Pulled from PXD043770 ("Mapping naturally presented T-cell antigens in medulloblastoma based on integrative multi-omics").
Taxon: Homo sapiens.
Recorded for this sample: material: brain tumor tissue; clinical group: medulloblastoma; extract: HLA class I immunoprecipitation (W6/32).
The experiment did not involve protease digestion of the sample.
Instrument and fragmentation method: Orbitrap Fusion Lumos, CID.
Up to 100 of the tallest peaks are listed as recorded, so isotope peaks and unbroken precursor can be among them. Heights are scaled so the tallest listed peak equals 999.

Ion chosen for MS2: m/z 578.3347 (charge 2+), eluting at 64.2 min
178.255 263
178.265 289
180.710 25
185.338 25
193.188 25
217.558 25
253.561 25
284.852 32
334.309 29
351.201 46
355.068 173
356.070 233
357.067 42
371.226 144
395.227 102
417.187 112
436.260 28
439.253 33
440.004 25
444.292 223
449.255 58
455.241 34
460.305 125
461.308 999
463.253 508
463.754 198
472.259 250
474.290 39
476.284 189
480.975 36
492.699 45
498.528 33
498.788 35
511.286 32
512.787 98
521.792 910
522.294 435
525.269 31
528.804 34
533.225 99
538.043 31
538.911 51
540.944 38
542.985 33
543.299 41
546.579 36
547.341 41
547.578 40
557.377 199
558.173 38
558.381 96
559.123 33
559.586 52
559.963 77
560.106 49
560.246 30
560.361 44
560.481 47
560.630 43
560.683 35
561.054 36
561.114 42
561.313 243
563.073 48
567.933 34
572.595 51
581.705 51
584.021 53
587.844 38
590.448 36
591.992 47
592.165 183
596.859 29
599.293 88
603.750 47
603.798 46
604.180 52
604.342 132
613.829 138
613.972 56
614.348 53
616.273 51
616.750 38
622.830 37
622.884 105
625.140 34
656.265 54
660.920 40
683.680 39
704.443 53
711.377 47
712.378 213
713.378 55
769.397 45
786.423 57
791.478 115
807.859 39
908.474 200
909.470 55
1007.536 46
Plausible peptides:
1. (-17.03)-QPRSFLGRVL 99%
Mods: cyclisation to pyroglutamate on the N-terminus
Chemical formula: C53H86N16O13
Precursor error: -1.0 ppm
Cleavages seen: 8 of 9
Taxon: Homo sapiens
Order taken from the database: Q1-P2
Peaks accounted for: 444.292 y4, 463.253 b8++, 463.754 b8++ iso1, 474.290 y8++, 512.787 b9++, 557.377 y5, 558.381 y5 iso1, 599.293 b5, 704.443 y6, 712.378 b6, 713.378 b6 iso1, 769.397 b7, 791.478 y7, 908.474 b8-NH3, 909.470 b8-NH3 iso1, 1007.536 b9-NH3